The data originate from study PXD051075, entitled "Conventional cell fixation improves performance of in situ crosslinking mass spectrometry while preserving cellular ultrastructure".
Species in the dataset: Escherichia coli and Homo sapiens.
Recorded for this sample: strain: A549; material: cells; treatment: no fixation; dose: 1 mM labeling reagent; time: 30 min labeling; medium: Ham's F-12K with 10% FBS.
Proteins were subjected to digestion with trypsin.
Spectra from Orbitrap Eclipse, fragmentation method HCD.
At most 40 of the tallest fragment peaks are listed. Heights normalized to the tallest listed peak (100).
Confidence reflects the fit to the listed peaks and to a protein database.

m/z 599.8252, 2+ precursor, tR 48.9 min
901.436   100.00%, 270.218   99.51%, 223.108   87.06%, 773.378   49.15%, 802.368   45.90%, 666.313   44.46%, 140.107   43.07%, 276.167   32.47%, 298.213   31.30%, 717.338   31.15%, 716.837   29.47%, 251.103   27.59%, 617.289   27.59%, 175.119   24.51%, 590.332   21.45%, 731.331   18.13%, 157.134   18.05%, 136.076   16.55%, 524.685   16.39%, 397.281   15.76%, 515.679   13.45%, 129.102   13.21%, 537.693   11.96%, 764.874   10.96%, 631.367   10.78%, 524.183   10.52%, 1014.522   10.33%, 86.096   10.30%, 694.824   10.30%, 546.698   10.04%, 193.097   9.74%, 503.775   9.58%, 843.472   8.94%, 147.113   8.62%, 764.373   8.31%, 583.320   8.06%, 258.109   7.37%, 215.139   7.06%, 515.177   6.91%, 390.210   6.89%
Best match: K(prop)IVANPEDTR - strong, 90%
Error: +0.4 ppm | Bond coverage: 7 of 9 | Taxon: Homo sapiens | Order not shown by the fragments: P6-D8
Fragment assignments: {"86.096": "immonium L/I", "157.134": "a1", "175.119": "y1", "270.218": "a2", "276.167": "y2", "298.213": "b2", "397.281": "b3", "617.289": "y5", "731.331": "y6", "802.368": "y7", "901.436": "y8", "1014.522": "y9"}